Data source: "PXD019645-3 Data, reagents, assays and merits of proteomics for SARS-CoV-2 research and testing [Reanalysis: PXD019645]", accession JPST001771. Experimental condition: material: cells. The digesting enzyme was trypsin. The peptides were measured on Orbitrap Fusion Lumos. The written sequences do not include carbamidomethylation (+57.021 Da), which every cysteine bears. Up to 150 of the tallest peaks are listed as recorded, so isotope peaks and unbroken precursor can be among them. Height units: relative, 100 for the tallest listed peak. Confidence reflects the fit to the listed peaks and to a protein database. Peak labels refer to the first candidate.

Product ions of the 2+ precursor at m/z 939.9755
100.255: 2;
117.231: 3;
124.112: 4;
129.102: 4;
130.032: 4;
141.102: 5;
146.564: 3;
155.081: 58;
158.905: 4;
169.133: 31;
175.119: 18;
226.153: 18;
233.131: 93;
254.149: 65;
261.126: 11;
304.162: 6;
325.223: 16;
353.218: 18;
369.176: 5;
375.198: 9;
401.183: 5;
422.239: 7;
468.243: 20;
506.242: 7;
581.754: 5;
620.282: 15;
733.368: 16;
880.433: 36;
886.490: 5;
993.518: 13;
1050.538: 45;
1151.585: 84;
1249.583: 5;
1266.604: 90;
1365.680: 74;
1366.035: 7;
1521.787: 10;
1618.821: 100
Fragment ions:
int(PG): 155.081
y1+: 175.119
a2+: 233.131
int(PGV): 254.149
b2+: 261.126
y2+: 304.162
int(PGVV): 353.218
y3+: 375.198
int(PGVVD): 468.243
y4+: 506.242
y5+: 620.282
y6+: 733.368
y7+: 880.433
y8+: 993.518
y9+: 1050.538
y10+: 1151.585
y11-NH3+: 1249.583
y11+: 1266.604
y12+: 1365.680
y15+: 1618.821
Suggested sequence: M[+15.9949]IPGVVDTGLFINMAER
Conf.: 99%
PTMs: oxidation on M1; Error: -0.8 ppm; Observed mass: 1877.936 Da; Order not shown by the fragments: M1-I2, P3-V5